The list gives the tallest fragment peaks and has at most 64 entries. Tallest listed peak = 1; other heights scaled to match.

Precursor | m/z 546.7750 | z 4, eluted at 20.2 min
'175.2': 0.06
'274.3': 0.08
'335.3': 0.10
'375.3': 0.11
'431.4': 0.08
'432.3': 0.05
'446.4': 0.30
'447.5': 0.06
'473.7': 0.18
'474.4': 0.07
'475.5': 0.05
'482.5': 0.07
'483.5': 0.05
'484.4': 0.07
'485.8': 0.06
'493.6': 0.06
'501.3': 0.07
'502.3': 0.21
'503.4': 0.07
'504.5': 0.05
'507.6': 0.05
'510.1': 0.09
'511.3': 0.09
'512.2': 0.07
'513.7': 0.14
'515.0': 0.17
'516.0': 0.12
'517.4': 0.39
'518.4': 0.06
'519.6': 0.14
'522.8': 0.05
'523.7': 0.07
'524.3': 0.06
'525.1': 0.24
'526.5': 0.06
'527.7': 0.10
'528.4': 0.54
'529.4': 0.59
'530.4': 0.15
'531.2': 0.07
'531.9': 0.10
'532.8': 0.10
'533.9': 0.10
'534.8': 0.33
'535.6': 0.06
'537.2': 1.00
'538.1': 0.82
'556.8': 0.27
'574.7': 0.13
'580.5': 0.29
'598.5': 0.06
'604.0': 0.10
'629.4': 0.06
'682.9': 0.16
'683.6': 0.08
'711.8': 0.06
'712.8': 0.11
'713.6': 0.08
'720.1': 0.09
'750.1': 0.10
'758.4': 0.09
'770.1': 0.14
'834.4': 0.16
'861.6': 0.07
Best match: SKQEPVGDKPM[+15.9949]PNNEAASIR
Est. probability: 99%
Close rivals: -
Modifications: oxidation on M11
Precursor mass error: +3.1 ppm
Intensity explained: 23%
Bonds covered: 7 of 19
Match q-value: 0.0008
From protein: Uncharacterized protein (CGI_10026212, K1RDP7)
Position in protein: 235-254
Species: Magallana gigas
Measured neutral mass: 2183.071 Da
Assigned peaks: 517.4 y5, 446.4 y4, 580.5 b16+++, 556.8 b15+++, 834.4 b15++, 770.1 b14++, 375.3 y3, 712.8 b13++, 335.3 b6++, 758.4 y14++, 175.2 y1, 518.4 y5 13C, 629.4 y6-NH3, 447.5 y4 13C

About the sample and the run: The sample was sourced from Magallana gigas. Experimental condition: material: gill mitochondria. Protease for the digest: trypsin. Dissociation method: CID. Fragment m/z values are accurate only to about 0.5.